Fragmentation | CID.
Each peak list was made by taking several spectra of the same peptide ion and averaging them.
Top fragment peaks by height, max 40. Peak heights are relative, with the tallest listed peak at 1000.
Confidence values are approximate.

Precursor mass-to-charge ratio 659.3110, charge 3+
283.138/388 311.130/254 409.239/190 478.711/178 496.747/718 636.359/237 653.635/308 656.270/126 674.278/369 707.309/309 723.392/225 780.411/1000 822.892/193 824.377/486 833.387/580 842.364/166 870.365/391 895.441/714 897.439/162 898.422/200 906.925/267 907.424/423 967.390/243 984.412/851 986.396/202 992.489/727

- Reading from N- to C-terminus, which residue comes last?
  That is lysine (K).

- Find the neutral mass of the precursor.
  1974.911 Da. Working: subtract the proton mass 1.00728 from the m/z, then multiply by 3.

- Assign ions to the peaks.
  780.411,y(7)
984.412,b(8)
992.489,y(9)
496.747,y(9)++
895.441,y(8)
833.387,y(15)++
824.377,y(15)-H2O++
907.424,y(16)++ M+1
870.365,b(7)
283.138,a(2)
707.309,b(6)
653.635,precursor-NH3+++
906.925,y(16)++
311.130,b(2)
967.390,b(8)-NH3
636.359,y(5)
723.392,y(6)
898.422,y(16)-NH3++
409.239,y(3)
842.364,a(7)

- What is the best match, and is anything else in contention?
  YFTGHTYNPDGSVQYVK (99%)

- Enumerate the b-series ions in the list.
  b2, b6, b7 and b8.

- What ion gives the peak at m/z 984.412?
  Peak at m/z 984.412, assigned b(8): the first 8 residues (YFTGHTYN), charge 1+.